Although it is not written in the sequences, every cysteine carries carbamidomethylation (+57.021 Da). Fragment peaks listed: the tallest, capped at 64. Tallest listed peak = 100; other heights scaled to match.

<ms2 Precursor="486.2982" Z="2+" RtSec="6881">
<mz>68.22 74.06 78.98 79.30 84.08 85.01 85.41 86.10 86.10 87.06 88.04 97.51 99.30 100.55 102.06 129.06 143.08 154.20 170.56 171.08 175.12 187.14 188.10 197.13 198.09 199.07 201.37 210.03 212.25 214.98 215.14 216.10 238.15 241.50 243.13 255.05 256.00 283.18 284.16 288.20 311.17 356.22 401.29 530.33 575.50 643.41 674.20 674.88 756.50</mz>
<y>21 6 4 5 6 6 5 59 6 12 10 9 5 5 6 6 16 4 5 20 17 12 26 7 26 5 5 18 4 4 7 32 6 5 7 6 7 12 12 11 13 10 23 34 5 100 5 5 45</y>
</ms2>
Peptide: NTILEILR, high
Modified residues: none
Calculated monoisotopic mass: 970.5811 Da
Mass error: +0.7 ppm
Intensity explained: 67%
Bonds covered: 6 of 7
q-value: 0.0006
Neutral mass: 970.582 Da
Fragment annotation: y5 = 643.41, L/I immonium = 86.10, y6 = 756.50, y4 = 530.33, b2 = 216.10, b2-H2O = 198.09, a2 = 188.10, y3 = 401.29, y1 = 175.12, b3-H2O = 311.17, a1 = 87.06, internal TI-CO = 187.14, y2 = 288.20, internal ILE = 356.22, internal LE = 243.13, internal TI = 215.14, internal TI-H2O = 197.13, T immonium = 74.06, E immonium = 102.06, b2-NH3 = 199.07

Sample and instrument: Organisms in this study: Leishmania tarentolae and Trypanosoma cruzi cruzi. Protease for the digest: trypsin. Instrument = Q Exactive.